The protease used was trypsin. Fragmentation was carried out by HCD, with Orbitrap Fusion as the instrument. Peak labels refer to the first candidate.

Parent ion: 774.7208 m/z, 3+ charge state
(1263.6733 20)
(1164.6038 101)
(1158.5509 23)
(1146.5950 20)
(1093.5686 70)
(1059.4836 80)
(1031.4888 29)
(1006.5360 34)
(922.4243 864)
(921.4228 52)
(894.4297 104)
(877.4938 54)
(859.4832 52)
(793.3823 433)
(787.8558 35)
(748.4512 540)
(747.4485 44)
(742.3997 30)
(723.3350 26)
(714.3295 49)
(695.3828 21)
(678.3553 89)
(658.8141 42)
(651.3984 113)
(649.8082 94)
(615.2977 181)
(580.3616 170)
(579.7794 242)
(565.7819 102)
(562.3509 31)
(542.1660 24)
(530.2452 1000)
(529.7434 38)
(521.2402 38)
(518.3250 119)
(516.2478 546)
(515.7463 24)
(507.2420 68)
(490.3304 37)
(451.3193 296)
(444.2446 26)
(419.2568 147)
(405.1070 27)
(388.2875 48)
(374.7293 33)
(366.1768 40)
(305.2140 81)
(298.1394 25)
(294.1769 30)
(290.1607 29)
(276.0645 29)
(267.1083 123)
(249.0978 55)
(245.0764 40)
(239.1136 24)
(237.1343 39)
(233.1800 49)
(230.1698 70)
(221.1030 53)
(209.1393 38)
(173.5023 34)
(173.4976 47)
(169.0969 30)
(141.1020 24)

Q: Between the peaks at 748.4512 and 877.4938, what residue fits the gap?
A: gap=129.0426; residue=glutamate (E); residue mass=129.0426

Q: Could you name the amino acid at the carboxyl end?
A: K, lysine.

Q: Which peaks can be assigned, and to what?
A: 451.32 y1, 580.36 y2, 651.40 y3, 748.45 y4, 374.73 y4(2+), 877.49 y5, 1006.54 y6, 1093.57 y7, 1164.60 y8, 1263.67 y9, 419.26 b1, 518.33 b2, 678.36 b3, 793.38 b4, 922.42 b5, 1059.48 b6, 530.25 b6(2+), 1158.55 b7, 579.78 b7(2+), 615.30 b8(2+), 658.81 b9(2+), 723.34 b10(2+), 787.86 b11(2+), 562.35 y2-H2O, 859.48 y5-H2O, 1146.60 y8-H2O, 521.24 b6-H2O(2+), 649.81 b9-H2O(2+), 714.33 b10-H2O(2+), 490.33 a2, 894.43 a5, 1031.49 a6, 141.10 int. PA-CO, 169.10 int. PA, 209.14 int. HV-CO, 237.13 int. HV, 239.11 int. EH-CO, 245.08 int. DE, 249.10 int. EH-H2O, 267.11 int. EH, 276.06 int. C[Carbamidomethyl]D, 298.14 int. EPA, 366.18 int. EHV, 405.11 int. C[Carbamidomethyl]DE, 542.17 int. C[Carbamidomethyl]DEH, 305.21 whole tag

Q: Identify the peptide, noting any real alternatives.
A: [TMTpro]-NVC[Carbamidomethyl]DEHVASEEPAEK[TMTpro]
P(correct): 99%